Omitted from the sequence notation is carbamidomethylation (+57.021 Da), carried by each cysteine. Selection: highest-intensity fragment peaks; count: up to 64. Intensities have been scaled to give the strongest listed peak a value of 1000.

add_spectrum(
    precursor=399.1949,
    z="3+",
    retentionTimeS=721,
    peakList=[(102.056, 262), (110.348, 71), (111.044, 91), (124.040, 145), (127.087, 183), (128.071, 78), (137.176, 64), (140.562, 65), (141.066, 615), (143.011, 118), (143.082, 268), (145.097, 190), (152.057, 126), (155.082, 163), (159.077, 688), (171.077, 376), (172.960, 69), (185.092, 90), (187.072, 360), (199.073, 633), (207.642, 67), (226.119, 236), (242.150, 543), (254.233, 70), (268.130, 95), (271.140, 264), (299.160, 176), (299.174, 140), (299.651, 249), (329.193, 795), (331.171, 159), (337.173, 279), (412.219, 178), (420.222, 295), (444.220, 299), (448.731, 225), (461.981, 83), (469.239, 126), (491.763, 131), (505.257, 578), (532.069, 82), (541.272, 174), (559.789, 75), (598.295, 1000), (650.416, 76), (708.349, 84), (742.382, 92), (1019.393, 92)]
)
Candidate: GEP[Oxidation]GP[Oxidation]KGPDGPR (75%)
Peak identities:
* 102.056 = imm(E)
* 127.087 = int(GP-CO)
* 143.082 = int(P[Oxidation]G-CO)
* 155.082 = int(GP)
* 159.077 = a2
* 171.077 = int(P[Oxidation]G)
* 187.072 = b2
* 242.150 = int(P[Oxidation]K)
* 271.140 = y5^2
* 299.174 = int(GP[Oxidation]K)
* 329.193 = y3
* 337.173 = y10^3
* 412.219 = int(P[Oxidation]GP[Oxidation]K)
* 420.222 = y8^2
* 444.220 = y4
* 448.731 = y9^2
* 469.239 = int(P[Oxidation]GP[Oxidation]KG)
* 505.257 = y10^2
* 541.272 = y5

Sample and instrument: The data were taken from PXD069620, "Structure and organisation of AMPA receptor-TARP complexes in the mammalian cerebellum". Material from Sus scrofa domesticus was analysed. Conditions of this sample: material: cerebellar synaptosome AMPA receptor complexes; treatment: GluA4 nanobody (Nb74) pull-down. The peptides come from proteins digested with trypsin. The instrument was Q Exactive Plus, and the fragmentation method was HCD.